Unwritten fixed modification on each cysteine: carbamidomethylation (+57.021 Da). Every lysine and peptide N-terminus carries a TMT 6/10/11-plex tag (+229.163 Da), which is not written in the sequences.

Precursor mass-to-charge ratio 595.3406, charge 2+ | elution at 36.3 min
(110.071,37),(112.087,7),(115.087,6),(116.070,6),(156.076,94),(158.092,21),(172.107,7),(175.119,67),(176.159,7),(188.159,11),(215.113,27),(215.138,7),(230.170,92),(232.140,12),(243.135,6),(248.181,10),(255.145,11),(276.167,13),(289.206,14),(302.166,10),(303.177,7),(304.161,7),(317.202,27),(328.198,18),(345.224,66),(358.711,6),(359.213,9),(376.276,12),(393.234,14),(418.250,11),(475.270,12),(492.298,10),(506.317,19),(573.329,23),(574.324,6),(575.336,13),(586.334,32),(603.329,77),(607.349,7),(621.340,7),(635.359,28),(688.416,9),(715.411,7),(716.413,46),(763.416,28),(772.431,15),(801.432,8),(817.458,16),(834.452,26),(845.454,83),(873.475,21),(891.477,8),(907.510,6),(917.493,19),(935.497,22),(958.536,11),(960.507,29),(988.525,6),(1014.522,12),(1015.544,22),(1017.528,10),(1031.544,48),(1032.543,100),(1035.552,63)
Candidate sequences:
1. STGQLELGR, probability 0.99
Formula: C47[13C]4H89N14[15N]O17 | Calculated monoisotopic mass: 1188.6665 Da | Precursor mass error: +0.1 ppm | Cleavages seen: 8 of 8 | Protein: Arf-GAP with GTPase, ANK repeat and PH domain-containing protein 1 (Agap1, E9Q3K3) | Protein positions: 92-100 | Residues whose order the peaks leave open: none
Annotated peaks: 230.170 [whole tag], 845.454 [b6+], 603.329 [b4+], 175.119 [y1+], 345.224 [y3+], 716.413 [b5+], 586.334 [prec-H2O++], 215.113 [y2-NH3+], 317.202 [b1+], 873.475 [y8+], 158.092 [y1-NH3+], 328.198 [y3-NH3+], 817.458 [a6+], 772.431 [y7+], 289.206 [a1+], 575.336 [a4+], 475.270 [b3+], 232.140 [y2+], 958.536 [b7+], 418.250 [b2+], 688.416 [a5+], 715.411 [y6+], 112.087 [R-NH3 immonium]

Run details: Species in the dataset: Homo sapiens and Mus musculus. Recorded for this sample: method: TMT isobaric labelling, high pH reversed-phase fractionation, nanoLC-MS/MS DDA; fraction: fraction 7. Proteins were digested with trypsin. Fragmentation used: HCD.